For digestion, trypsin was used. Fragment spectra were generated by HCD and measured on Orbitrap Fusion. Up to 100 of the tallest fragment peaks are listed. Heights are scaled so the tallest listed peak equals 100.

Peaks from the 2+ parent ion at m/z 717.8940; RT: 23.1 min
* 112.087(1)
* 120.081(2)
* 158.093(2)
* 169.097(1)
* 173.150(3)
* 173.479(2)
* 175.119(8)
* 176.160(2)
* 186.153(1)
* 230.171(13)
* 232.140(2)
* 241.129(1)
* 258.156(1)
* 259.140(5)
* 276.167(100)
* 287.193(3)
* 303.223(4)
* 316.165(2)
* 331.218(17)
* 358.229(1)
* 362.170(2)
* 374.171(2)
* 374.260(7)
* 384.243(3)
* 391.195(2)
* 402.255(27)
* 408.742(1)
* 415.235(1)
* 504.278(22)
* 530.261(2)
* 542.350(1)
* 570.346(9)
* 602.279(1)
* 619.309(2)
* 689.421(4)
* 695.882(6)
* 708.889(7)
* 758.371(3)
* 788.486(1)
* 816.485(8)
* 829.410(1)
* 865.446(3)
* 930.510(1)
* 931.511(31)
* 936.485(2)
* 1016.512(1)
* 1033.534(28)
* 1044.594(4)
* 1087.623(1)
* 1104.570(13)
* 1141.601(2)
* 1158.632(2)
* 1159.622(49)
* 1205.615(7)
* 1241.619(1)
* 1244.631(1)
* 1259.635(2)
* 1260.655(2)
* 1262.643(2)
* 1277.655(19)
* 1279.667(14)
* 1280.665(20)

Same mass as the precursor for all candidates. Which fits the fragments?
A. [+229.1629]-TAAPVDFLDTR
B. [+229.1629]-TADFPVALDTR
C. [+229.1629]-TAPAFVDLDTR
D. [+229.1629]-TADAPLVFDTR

C ([+229.1629]-TAPAFVDLDTR).

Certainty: secure
Explained peaks: immonium R-NH3 (112.087), immonium F (120.081), y1-NH3 (158.093), int. AP (169.097), y1 (175.119), intact tag (230.171), y2-H2O (258.156), y2-NH3 (259.140), y2 (276.167), a1 (303.223), int. PAF (316.165), b1 (331.218), int. FVD (362.170), y3-NH3 (374.171), a2 (374.260), b2-H2O (384.243), y3 (391.195), b2 (402.255), int. PAFV (415.235), y4 (504.278), int. PAFVD (530.261), a4 (542.350), b4 (570.346), y5-NH3 (602.279), y5 (619.309), precursor-H2O++ (708.889), a6 (788.486), b6 (816.485), y7 (865.446), b7 (931.511), y8 (936.485), y9-NH3 (1016.512), y9 (1033.534), b8 (1044.594), y10 (1104.570), b9-H2O (1141.601), b9 (1159.622)